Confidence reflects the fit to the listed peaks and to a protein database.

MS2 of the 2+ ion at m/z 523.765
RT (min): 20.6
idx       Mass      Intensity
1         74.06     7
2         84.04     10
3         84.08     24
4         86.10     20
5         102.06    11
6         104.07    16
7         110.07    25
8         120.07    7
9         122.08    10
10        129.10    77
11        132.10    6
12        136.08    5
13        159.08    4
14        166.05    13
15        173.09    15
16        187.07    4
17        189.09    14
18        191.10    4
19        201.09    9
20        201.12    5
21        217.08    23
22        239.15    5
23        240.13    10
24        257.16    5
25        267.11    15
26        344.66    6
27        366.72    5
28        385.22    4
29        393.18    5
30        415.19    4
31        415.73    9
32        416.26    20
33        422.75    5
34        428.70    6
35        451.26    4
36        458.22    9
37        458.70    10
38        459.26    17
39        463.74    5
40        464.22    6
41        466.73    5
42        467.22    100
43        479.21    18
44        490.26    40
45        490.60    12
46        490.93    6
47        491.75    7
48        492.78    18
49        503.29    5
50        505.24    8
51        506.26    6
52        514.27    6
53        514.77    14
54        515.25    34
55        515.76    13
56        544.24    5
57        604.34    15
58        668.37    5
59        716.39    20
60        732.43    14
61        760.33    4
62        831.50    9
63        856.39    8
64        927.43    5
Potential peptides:
1) REEESQRL (fairly high)
Monoisotopic mass: 1045.5152 Da
Intensity explained: 15%
Bonds covered: 4 of 7
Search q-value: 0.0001
Source protein: Centrosomal protein of 164 kDa (CEP164, Q9UPV0)
Location: 663-670
Observed mass: 1045.515 Da
Order taken from the database: R1-E3, Q6-R7
Ions assigned:
  84.04 imm. E-H2O
  86.10 imm. L/I
  102.06 imm. E
  132.10 y1
  415.19 b3
  416.26 y3
  458.22 b7(2+)
  503.29 y4
  515.25 precursor-NH3(2+)
  544.24 b4

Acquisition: The sample comes from Homo sapiens. A protease was not used on the sample before the peptides were measured. Spectra were recorded on Q Exactive using HCD fragmentation.